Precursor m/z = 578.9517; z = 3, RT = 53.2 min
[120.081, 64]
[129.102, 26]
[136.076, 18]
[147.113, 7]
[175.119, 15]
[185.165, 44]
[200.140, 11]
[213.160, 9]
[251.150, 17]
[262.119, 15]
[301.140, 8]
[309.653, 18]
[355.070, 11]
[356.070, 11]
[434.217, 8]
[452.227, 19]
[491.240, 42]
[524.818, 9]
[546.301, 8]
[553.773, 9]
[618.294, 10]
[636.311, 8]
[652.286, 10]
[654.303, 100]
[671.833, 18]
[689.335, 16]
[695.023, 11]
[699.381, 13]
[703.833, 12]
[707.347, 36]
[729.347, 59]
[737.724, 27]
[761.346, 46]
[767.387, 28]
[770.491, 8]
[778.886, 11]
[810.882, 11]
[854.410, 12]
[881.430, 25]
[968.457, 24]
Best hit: LHSNPSAFNIYCNVR
Assignment confidence: confident, 99%
Modified residues: none
Calculated mass: 1733.8308 Da
Error: +1.4 ppm
Intensity explained: 56%
Protein: E3 ubiquitin-protein ligase MYCBP2 (Mycbp2, Q7TPH6)
Residues: 141-155
Species: Mus musculus
Measured neutral mass: 1733.833 Da
Labelled peaks: 175.119 y1, 491.240 y4, 654.303 y5, 767.387 y6, 881.430 y7, 251.150 b2, 452.227 b4, 636.311 b6, 707.347 b7, 854.410 b8, 968.457 b9, 434.217 b4-H2O, 618.294 b6-H2O, 309.653 b6-H2O(2+), 689.335 b7-H2O, 262.119 internal-FN, 120.081 immonium F, 136.076 immonium Y

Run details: Origin (species): Mus musculus. Sample conditions: strain: NRAS-mutated mouse melanoma cells; material: cultured melanoma cells; medium: HAM F-12 with 10% fetal bovine serum; extract: anti-ARAF immunoprecipitation, on-bead tryptic digest. Digestion enzyme: trypsin. The instrument was Q Exactive HF-X, and the fragmentation method was HCD.